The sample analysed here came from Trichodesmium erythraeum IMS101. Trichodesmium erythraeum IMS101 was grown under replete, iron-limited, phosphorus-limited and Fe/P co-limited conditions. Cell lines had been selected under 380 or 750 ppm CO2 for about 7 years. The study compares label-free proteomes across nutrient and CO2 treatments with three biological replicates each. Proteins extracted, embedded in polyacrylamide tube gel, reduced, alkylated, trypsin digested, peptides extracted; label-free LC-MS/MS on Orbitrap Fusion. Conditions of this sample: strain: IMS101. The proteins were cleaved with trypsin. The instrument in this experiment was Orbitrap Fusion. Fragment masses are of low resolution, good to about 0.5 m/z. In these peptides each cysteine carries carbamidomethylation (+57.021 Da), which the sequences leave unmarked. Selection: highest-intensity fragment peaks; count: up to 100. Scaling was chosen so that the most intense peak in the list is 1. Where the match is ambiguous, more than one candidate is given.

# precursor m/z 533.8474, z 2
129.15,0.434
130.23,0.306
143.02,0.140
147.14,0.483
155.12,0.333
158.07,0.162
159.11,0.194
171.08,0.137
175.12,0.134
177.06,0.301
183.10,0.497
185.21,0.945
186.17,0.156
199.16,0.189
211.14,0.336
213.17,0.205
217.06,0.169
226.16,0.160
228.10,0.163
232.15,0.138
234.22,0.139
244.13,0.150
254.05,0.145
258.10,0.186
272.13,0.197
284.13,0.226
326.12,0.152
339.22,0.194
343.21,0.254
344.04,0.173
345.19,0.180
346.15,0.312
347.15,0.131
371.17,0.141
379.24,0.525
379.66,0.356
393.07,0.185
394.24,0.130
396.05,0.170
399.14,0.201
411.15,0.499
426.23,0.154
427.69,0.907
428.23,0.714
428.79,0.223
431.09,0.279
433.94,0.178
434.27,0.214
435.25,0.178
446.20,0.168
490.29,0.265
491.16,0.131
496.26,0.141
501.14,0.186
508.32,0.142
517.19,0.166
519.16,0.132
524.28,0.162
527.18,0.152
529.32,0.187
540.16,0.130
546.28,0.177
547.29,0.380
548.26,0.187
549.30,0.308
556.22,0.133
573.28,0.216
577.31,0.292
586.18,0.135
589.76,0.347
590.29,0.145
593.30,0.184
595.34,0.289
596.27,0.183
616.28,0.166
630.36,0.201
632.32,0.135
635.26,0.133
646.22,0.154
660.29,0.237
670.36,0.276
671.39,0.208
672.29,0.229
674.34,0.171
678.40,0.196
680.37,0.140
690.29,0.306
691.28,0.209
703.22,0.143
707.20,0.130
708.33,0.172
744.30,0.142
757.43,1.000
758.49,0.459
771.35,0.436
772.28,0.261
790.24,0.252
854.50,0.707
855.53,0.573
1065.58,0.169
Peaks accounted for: y1 +K 147.14, y4 +SSI 434.27, y5 +I 547.29, y6 +I 660.29, y7 +P 757.43, y7^2 379.66, y8 +P 854.50, y8^2 427.69, b2 +VL 213.17, y1-H2O 129.15, a2 185.21, y7 iso1 758.49
Putative peptide: VLPPIISSIK - 98%
Modified residues: none | Error: +0.4 ppm | Backbone bonds with an ion: 6 of 9 | Protein: GUN4-like (Tery_3350, Q10Z72) | Position in protein: 695-704 | Protein's organism: Trichodesmium erythraeum | Stretches of unproven order: V1-L2, S7-I9